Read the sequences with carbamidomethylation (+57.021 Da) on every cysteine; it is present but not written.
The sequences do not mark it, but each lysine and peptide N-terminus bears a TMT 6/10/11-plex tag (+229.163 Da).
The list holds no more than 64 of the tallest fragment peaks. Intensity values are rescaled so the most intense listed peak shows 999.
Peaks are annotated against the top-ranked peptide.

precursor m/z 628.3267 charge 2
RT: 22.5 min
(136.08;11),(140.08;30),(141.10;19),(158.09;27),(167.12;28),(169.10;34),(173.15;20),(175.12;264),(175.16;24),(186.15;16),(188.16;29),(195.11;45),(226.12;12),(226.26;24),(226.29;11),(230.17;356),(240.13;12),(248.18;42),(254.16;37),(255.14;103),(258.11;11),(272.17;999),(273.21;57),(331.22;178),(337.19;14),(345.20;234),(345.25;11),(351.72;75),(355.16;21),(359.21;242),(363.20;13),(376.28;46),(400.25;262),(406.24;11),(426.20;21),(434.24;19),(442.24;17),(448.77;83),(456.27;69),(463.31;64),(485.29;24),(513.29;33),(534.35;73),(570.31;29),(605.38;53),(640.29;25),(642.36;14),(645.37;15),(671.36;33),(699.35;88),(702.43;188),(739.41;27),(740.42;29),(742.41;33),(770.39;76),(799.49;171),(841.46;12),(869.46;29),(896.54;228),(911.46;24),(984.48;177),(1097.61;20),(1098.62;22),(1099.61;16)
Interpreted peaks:
272.17 → y2
230.17 → intact tag
175.12 → y1
345.20 → b1
984.48 → b8
255.14 → y2-NH3
699.35 → b5
770.39 → b6
254.16 → y2-H2O
169.10 → internal PA
671.36 → a5
513.29 → b3
869.46 → b7
570.31 → b4
158.09 → y1-NH3
911.46 → y9
485.29 → a3
426.20 → internal PAGEA
355.16 → internal PAGE
141.10 → internal PA-CO
841.46 → a7
226.12 → internal PAG
258.11 → internal AGE
Suggested sequence: DPAGEAVDPR
Assignment confidence: 99%
Error: -1.5 ppm | Explained intensity: 53% | From protein: Zinc finger CCHC domain-containing protein 3 (ZCCHC3, Q9NUD5) | Protein positions: 103-112 | Measured neutral mass: 1254.639 Da

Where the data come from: The specimen is from Homo sapiens. Sample details: strain: SaOS-2; material: osteosarcoma cells; tmt mix: MST4 overexpression and empty vector control, three replicates each. Digestion: trypsin. The fragmentation method was HCD, and the measurements were made on Orbitrap Fusion.